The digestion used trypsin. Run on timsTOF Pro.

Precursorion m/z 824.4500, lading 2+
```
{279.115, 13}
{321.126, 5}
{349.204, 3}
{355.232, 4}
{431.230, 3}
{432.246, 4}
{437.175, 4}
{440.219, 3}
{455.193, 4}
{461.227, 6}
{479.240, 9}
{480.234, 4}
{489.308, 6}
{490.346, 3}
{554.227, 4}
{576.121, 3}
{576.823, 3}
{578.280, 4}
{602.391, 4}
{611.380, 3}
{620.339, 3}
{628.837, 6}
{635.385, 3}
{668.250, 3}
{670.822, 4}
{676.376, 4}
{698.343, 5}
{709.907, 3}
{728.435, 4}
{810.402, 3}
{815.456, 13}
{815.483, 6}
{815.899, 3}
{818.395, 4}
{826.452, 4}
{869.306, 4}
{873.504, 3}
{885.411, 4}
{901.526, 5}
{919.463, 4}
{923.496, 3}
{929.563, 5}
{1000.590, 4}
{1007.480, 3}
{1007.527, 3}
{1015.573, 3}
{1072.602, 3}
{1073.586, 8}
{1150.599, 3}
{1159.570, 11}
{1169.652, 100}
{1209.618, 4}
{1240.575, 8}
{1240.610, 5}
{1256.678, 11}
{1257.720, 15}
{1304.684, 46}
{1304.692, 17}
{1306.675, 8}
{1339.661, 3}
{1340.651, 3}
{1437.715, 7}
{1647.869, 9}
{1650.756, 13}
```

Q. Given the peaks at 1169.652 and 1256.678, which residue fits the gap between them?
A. With a residue mass of 87.032, serine (S) matches the gap of 87.026.

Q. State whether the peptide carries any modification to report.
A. No reportable modification.

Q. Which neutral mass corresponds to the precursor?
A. Computed: 1646.885 Da. Method: (m/z − 1.00728) × 2.

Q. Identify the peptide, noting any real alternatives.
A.
#1 FMLSPGNADILIQTK (99%)

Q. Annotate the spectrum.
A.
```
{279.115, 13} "b2"
{321.126, 5} "none"
{349.204, 3} "none"
{355.232, 4} "LIQ internal"
{431.230, 3} "none"
{432.246, 4} "none"
{437.175, 4} "none"
{440.219, 3} "none"
{455.193, 4} "none"
{461.227, 6} "b4-H2O"
{479.240, 9} "b4"
{480.234, 4} "none"
{489.308, 6} "y4"
{490.346, 3} "none"
{554.227, 4} "none"
{576.121, 3} "none"
{576.823, 3} "y11-NH3^2"
{578.280, 4} "none"
{602.391, 4} "y5"
{611.380, 3} "none"
{620.339, 3} "y12-NH3^2"
{628.837, 6} "y12^2"
{635.385, 3} "none"
{668.250, 3} "none"
{670.822, 4} "none"
{676.376, 4} "y13-H2O^2"
{698.343, 5} "none"
{709.907, 3} "none"
{728.435, 4} "none"
{810.402, 3} "none"
{815.456, 13} "none"
{815.483, 6} "none"
{815.899, 3} "none"
{818.395, 4} "b8"
{826.452, 4} "none"
{869.306, 4} "none"
{873.504, 3} "none"
{885.411, 4} "none"
{901.526, 5} "y8"
{919.463, 4} "none"
{923.496, 3} "none"
{929.563, 5} "none"
{1000.590, 4} "none"
{1007.480, 3} "none"
{1007.527, 3} "none"
{1015.573, 3} "y9"
{1072.602, 3} "y10"
{1073.586, 8} "none"
{1150.599, 3} "none"
{1159.570, 11} "b11"
{1169.652, 100} "y11"
{1209.618, 4} "none"
{1240.575, 8} "none"
{1240.610, 5} "none"
{1256.678, 11} "y12"
{1257.720, 15} "none"
{1304.684, 46} "none"
{1304.692, 17} "none"
{1306.675, 8} "none"
{1339.661, 3} "none"
{1340.651, 3} "none"
{1437.715, 7} "none"
{1647.869, 9} "p"
{1650.756, 13} "none"
```

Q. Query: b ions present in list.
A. b2, b4, b8 and b11.

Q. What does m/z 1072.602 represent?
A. Ion: y10. m/z: 1072.602. Corresponds to the last 10 residues (GNADILIQTK), charge 1+.

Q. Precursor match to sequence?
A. m/z calculated: 824.4424. Resulting error: +9.3 ppm.

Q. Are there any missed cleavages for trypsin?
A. No missed sites.